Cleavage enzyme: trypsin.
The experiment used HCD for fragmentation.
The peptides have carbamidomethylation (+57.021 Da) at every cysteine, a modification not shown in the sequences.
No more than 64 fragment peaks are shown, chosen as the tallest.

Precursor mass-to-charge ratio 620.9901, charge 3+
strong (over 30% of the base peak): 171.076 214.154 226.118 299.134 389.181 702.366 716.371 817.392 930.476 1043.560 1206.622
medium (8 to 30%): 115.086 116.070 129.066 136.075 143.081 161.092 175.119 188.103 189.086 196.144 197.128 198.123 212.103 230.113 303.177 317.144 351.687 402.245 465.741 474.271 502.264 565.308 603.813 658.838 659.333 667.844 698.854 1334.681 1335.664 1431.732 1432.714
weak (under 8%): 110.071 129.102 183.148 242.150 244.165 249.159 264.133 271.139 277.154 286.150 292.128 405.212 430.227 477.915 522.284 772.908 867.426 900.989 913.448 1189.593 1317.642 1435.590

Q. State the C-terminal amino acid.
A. Arginine (R)

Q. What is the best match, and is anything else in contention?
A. STQLPQYILDHYVQR [confident]

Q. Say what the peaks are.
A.
- 226.118: int. PQ
- 702.366: y5
- 1206.622: y9
- 930.476: y7
- 389.181: int. PQY
- 716.371: y11^2
- 171.076: b2-H2O
- 299.134: b3-H2O
- 817.392: y6
- 1043.560: y8
- 214.154: int. QL-CO
- 161.092: a2
- 198.123: int. PQ-CO
- 565.308: y4
- 502.264: int. LPQY
- 189.086: b2
- 317.144: b3
- 175.119: y1
- 659.333: y10-NH3^2
- 603.813: y9^2
- 402.245: y3
- 303.177: y2
- 658.838: y10-H2O^2
- 230.113: int. TQ
- 1431.732: y11
- 1334.681: y10
- 136.075: Imm-Y
- 465.741: y7^2
- 667.844: y10^2
- 351.687: y5^2
- 212.103: int. TQ-H2O
- 242.150: int. QL
- 772.908: y12^2
- 249.159: int. YI-CO
- 264.133: int. QY-CO
- 405.212: int. QYI
- 522.284: y8^2
- 1189.593: y9-NH3
- 277.154: int. YI
- 286.150: y2-NH3
- 292.128: int. QY
- 430.227: b4
- 110.071: Imm-H
- 913.448: y7-NH3

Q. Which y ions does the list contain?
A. y1, y2, y3, y4, y5, y6, y7, y8, y9, y10, y11 and y12.

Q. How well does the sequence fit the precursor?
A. By calculation the m/z is 620.9916, which means an error of -2.4 ppm.

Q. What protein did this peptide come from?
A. ATP-dependent RNA helicase TDRD9 (TDRD9, Q8NDG6), residues 162 to 176.